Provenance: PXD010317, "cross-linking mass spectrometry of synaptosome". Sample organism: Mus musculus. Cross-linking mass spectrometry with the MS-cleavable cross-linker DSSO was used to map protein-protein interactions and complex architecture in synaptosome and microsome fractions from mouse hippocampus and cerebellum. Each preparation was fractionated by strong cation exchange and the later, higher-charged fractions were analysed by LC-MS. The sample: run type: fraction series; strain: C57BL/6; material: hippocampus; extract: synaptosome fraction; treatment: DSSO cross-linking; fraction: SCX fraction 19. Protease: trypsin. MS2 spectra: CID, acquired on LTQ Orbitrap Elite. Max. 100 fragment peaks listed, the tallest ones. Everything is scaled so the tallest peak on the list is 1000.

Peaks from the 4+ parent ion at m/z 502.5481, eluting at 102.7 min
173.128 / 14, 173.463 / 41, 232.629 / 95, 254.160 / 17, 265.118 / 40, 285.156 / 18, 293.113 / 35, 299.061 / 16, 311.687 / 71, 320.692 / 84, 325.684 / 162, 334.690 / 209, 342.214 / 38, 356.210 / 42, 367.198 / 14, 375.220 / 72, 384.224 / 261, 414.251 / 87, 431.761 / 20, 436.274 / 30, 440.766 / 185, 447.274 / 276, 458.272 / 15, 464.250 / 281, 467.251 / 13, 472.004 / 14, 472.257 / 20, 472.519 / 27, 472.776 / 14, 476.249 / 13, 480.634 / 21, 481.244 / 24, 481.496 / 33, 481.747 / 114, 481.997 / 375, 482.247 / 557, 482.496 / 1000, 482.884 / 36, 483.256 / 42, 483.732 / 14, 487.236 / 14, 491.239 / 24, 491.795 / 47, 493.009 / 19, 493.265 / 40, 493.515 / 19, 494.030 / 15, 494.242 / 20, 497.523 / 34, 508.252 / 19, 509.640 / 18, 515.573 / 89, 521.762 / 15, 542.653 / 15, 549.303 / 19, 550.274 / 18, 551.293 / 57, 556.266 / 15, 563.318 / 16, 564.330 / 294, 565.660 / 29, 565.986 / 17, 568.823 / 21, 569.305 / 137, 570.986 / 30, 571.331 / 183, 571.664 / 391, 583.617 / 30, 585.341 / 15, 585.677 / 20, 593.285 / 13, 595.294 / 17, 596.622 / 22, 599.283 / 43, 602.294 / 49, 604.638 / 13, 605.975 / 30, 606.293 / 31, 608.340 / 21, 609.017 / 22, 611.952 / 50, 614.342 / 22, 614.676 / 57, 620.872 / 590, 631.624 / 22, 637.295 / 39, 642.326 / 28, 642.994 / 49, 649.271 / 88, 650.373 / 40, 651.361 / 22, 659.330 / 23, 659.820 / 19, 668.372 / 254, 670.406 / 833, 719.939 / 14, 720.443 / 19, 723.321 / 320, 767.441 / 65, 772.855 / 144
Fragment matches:
254.160: b(2)
285.156: b(5)(2+)
325.684: b(6)-H2O(2+)
334.690: b(6)(2+)
342.214: y(6)-H2O(2+)
375.220: b(7)-H2O(2+)
384.224: b(7)(2+)
414.251: y(11)(3+)
431.761: b(8)-H2O(2+)
436.274: y(8)(2+)
440.766: b(8)(2+)
447.274: y(12)(3+)
551.293: b(5)-H2O
564.330: y(10)(2+)
568.823: b(10)(2+)
569.305: b(5)
585.341: y(16)(3+)
585.677: y(16)(3+) 13C
620.872: y(11)(2+)
668.372: b(6)
670.406: y(12)(2+)
719.939: y(13)(2+)
720.443: y(13)(2+) 13C
767.441: b(7)
Candidate peptides:
1. RPLDSVVLQQGLADRIVK [fairly confident]
Mods: none
Elemental formula: C88H155N27O26
Error: -0.2 ppm
Explained intensity: 41%
Source protein: Mitochondrial chaperone BCS1 (Bcs1l, Q9CZP5)
Protein's organism: Mus musculus
Measured neutral mass: 2006.163 Da